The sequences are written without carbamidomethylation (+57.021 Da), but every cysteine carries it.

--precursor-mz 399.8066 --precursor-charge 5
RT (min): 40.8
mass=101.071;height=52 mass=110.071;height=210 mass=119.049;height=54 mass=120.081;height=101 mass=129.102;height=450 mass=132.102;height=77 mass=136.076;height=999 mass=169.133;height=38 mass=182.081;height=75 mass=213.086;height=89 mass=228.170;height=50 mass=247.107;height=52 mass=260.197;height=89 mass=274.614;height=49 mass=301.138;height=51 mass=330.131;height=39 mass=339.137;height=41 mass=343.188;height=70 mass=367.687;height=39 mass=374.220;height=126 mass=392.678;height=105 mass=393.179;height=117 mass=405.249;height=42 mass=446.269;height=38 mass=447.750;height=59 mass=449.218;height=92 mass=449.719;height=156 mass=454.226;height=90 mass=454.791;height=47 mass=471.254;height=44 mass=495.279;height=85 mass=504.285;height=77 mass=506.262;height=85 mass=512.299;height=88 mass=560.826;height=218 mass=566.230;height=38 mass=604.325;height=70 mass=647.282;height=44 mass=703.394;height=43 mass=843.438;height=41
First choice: GNHSSTQYPDVNHAKVKL
Probability correct: 90%
Other candidates: -
Modifications: none | Formula: C86H135N27O28 | Calculated mass: 1993.9970 Da | Precursor error: -0.2 ppm | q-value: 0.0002 | Source protein: Malate dehydrogenase, cytoplasmic (MDH1, P40925) | Protein positions: 185-202 | Organism: Homo sapiens
Ions assigned:
immonium Q: 101.071
immonium H: 110.071
y1: 132.102
immonium Y: 136.076
internal PD: 213.086
internal KV: 228.170
y2: 260.197
y10+++: 374.220
internal TQY: 393.179
y7++: 405.249
y8-NH3++: 446.269
y8++: 454.791
y9++: 512.299
y10++: 560.826
b6-H2O: 566.230

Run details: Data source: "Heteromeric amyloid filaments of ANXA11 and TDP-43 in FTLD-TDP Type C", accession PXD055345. Organism of origin: Homo sapiens. Experimental condition: material: prefrontal cortex, sarkosyl-insoluble filament extract; clinical group: FTLD-TDP type C; extract: sarkosyl-insoluble, chymotrypsin digest; fraction: 4. Protein cleavage by chymotrypsin. The spectra come from Q Exactive Plus, and fragmentation was by HCD.